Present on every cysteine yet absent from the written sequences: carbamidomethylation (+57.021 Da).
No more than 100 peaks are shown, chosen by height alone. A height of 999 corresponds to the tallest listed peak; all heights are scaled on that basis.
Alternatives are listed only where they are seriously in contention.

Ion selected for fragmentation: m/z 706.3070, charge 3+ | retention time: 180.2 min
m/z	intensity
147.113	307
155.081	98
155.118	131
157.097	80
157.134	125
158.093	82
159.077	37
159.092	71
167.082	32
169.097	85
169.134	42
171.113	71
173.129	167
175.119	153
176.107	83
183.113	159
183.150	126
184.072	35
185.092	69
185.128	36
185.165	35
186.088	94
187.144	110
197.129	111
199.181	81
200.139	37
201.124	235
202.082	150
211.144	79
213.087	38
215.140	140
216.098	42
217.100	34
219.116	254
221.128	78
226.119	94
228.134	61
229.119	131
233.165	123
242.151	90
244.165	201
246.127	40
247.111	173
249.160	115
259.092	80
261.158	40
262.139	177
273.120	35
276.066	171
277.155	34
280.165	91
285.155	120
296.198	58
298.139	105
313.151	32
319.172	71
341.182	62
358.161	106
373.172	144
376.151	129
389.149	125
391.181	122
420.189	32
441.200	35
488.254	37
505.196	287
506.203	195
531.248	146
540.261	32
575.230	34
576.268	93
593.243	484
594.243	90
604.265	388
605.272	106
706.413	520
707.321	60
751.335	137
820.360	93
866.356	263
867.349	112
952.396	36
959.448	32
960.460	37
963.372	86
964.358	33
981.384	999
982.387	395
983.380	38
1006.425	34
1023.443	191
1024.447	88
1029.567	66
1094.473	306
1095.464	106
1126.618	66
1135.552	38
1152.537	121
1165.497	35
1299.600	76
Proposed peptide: M[Oxidation]VEEVFSNAIDCLSDEDK - near certain, 99%
Modified residues: oxidation on M1; Precursor error: +0.7 ppm; Bonds covered: 13 of 17; Source protein: Exosome RNA helicase MTR4 (MTREX, P42285); Location: 419-436; Neutral mass: 2115.899 Da; Stretches of unproven order: M1-V2, S7-N8, C12-L13, S14-D15
Explained peaks: 147.113 -> y1+, 157.134 -> internal AI-CO, 158.093 -> internal NA-CO, 173.129 -> internal LS-CO, 183.113 -> b2-CH4SO+, 184.072 -> internal SN-H2O, 185.128 -> internal AI, 186.088 -> internal NA, 201.124 -> internal LS, 202.082 -> internal SN, 219.116 -> a2+, 229.119 -> internal VE, 247.111 -> b2+, 259.092 -> internal EE, 262.139 -> y2+, 273.120 -> internal SNA, 276.066 -> internal DC, 358.161 -> internal VEE, 373.172 -> y3-H2O+, 376.151 -> b3+, 389.149 -> internal IDC, 391.181 -> y3+, 420.189 -> internal FSNA, 441.200 -> b4-CH4SO+, 505.196 -> b4+, 506.203 -> b4+ isotope, 575.230 -> y5-H2O+, 576.268 -> a5+, 593.243 -> y5+, 594.243 -> y5+ isotope, 604.265 -> b5+, 605.272 -> b5+ isotope, 751.335 -> b6+, 820.360 -> b7-H2O+, 866.356 -> y7+, 952.396 -> b8+, 959.448 -> b9-CH4SO+, 960.460 -> b9-CH4SO+ isotope, 963.372 -> y8-H2O+, 964.358 -> y8-NH3+, 981.384 -> y8+, 982.387 -> y8+ isotope, 1006.425 -> b9-NH3+, 1023.443 -> b9+, 1024.447 -> b9+ isotope, 1094.473 -> y9+, 1165.497 -> y10+

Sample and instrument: In terms of species, the sample is from Homo sapiens. Sample details: material: cell line; strain: HEYA8. Proteins were subjected to digestion with trypsin. Fragmentation was carried out by HCD.